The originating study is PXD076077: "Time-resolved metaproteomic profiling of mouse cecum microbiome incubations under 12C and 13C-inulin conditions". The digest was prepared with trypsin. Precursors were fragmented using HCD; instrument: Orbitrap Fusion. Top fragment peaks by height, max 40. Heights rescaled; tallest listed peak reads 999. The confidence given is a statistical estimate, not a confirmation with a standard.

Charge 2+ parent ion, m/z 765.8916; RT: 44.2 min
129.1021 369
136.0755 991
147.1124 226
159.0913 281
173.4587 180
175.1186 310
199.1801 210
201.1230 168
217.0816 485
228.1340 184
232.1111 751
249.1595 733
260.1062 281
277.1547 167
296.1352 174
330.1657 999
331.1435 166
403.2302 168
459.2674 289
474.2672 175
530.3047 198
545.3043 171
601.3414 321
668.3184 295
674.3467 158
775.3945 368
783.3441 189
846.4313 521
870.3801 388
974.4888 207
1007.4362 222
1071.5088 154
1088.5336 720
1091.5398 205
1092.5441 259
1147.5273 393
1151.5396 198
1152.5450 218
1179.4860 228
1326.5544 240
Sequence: TDLINQATEAANAAK
Probability correct: 99%
Modified residues: none; Calculated mass: 1529.7686 Da; Precursor mass error: +0.1 ppm; Share of listed intensity explained: 40%; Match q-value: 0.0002; Measured neutral mass: 1529.769 Da
Identified fragments:
ion	m/z
y1	147.1124
y4	403.2302
y5	474.2672
y6	545.3043
y7	674.3467
y8	775.3945
y9	846.4313
y10	974.4888
y11	1088.5336
b2	217.0816
b3	330.1657
y1-H2O	129.1021
y2-NH3	201.1230
y11-NH3	1071.5088
b6-NH3	668.3184